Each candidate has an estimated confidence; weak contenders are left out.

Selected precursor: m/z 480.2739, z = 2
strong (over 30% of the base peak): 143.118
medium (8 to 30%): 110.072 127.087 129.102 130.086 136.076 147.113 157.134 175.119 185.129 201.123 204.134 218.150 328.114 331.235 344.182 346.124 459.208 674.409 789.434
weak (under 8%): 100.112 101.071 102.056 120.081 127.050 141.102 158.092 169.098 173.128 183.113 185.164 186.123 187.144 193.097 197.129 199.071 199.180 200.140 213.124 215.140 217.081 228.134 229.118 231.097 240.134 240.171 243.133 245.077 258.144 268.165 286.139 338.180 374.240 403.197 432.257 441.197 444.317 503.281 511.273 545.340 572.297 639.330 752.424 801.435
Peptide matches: {"(cam)-IDTELLAK": "90%"}
Monoisotopic mass: 958.5335 Da; Precursor mass error: -0.3 ppm; Explained intensity: 63%; Bonds covered: 6 of 7; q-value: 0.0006; Protein: Ferrous iron transport protein B (A1356_19005, A0AA91D9N3); Residues: 134-141; Neutral mass: 958.533 Da; Order taken from the database: T3-E4
Matched peaks:
102.056: imm. E
129.102: y1-H2O+
130.086: y1-NH3+
143.118: a1+
147.113: y1+
157.134: internal-LA-CO
185.129: internal-LA
199.071: internal-DT-H2O
200.140: y2-H2O+
201.123: y2-NH3+
215.140: internal-EL-CO
217.081: internal-DT
218.150: y2+
231.097: internal-TE
243.133: internal-EL
258.144: a2+
286.139: b2+
328.114: internal-DTE-H2O
331.235: y3+
344.182: internal-TEL
346.124: internal-DTE
444.317: y4+
459.208: internal-DTEL
674.409: y6+
789.434: y7+

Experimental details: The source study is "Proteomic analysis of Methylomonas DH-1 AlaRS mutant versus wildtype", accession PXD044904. This sample is of Methylomonas sp. origin. Experimental condition: strain: DH-1; material: cells; medium: nitrate mineral salts medium with 20% methane. Protease used: trypsin. Instrument: Q Exactive Plus; fragmentation: HCD.